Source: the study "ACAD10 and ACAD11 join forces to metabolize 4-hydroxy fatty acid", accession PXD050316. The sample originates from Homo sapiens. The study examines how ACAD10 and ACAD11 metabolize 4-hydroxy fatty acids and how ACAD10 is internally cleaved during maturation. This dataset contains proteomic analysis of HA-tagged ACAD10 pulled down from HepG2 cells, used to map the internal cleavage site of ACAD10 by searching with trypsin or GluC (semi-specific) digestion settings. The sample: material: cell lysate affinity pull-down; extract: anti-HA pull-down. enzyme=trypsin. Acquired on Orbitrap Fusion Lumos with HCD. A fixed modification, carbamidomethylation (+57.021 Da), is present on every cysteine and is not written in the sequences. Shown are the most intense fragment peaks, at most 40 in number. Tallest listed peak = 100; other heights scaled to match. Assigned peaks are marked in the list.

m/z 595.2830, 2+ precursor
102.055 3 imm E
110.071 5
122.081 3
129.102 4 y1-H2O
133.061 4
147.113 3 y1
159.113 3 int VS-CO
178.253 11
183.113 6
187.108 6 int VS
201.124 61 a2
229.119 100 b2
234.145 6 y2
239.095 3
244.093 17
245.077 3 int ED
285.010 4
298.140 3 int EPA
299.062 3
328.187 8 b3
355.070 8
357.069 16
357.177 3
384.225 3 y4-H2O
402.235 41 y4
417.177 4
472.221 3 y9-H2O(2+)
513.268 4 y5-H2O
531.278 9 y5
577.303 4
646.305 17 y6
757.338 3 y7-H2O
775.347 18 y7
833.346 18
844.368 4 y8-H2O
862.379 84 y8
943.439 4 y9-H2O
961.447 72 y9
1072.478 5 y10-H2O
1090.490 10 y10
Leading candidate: VEVSEDEPASK
Match probability: 99%
Molecular formula: C49H80N12O22 | Theoretical neutral mass: 1188.5510 Da | Intensity explained: 81% | Cleavages seen: 9 of 10 | From protein: Surfeit locus protein 6 (SURF6, O75683) | Protein's organism: Homo sapiens